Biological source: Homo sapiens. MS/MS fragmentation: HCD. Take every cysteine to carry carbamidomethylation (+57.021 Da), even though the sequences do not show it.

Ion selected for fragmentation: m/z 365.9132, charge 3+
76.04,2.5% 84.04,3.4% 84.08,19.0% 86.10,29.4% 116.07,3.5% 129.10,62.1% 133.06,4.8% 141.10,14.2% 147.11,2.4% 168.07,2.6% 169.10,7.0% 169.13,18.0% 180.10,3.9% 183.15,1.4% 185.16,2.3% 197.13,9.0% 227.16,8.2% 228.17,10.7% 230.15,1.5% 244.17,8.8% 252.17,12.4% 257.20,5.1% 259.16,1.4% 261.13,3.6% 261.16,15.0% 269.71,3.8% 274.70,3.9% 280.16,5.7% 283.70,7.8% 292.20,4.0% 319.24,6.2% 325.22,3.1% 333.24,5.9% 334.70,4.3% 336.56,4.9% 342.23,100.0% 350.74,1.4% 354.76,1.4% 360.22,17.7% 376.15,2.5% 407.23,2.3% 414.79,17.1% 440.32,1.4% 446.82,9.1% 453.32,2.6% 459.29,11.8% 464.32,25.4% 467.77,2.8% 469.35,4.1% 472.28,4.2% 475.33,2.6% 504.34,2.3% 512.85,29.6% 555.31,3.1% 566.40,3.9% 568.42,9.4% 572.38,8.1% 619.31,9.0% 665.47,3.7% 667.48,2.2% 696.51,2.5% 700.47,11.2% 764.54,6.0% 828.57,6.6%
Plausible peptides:
  APVKKLVVKGG, 99%
Molecular formula: C51H94N14O12; Intensity explained: 57%; Backbone bonds with an ion: 10 of 10; Protein match: Large ribosomal subunit protein eL22 (RPL22, P35268); Location: 2-12; Protein's organism: Homo sapiens; Order taken from the database: none
Ions assigned:
76.04,2.5%(y1) 84.04,3.4%(none) 84.08,19.0%(Imm-K-NH3) 86.10,29.4%(Imm-L/I) 116.07,3.5%(none) 129.10,62.1%(none) 133.06,4.8%(y2) 141.10,14.2%(a2) 147.11,2.4%(none) 168.07,2.6%(none) 169.10,7.0%(b2) 169.13,18.0%(none) 180.10,3.9%(none) 183.15,1.4%(none) 185.16,2.3%(none) 197.13,9.0%(none) 227.16,8.2%(none) 228.17,10.7%(none) 230.15,1.5%(y5²⁺) 244.17,8.8%(none) 252.17,12.4%(none) 257.20,5.1%(none) 259.16,1.4%(none) 261.13,3.6%(none) 261.16,15.0%(y3) 269.71,3.8%(none) 274.70,3.9%(none) 280.16,5.7%(none) 283.70,7.8%(none) 292.20,4.0%(none) 319.24,6.2%(none) 325.22,3.1%(internal-PVK) 333.24,5.9%(none) 334.70,4.3%(none) 336.56,4.9%(none) 342.23,100.0%(y10³⁺) 350.74,1.4%(y7²⁺) 354.76,1.4%(none) 360.22,17.7%(y4) 376.15,2.5%(none) 407.23,2.3%(none) 414.79,17.1%(y8²⁺) 440.32,1.4%(internal-KLVV) 446.82,9.1%(none) 453.32,2.6%(internal-PVKK) 459.29,11.8%(y5) 464.32,25.4%(y9²⁺) 467.77,2.8%(none) 469.35,4.1%(internal-VKKL) 472.28,4.2%(none) 475.33,2.6%(none) 504.34,2.3%(y10-NH3²⁺) 512.85,29.6%(y10²⁺) 555.31,3.1%(none) 566.40,3.9%(internal-PVKKL) 568.42,9.4%(none) 572.38,8.1%(y6) 619.31,9.0%(none) 665.47,3.7%(internal-PVKKLV) 667.48,2.2%(none) 696.51,2.5%(none) 700.47,11.2%(y7) 764.54,6.0%(none) 828.57,6.6%(y8)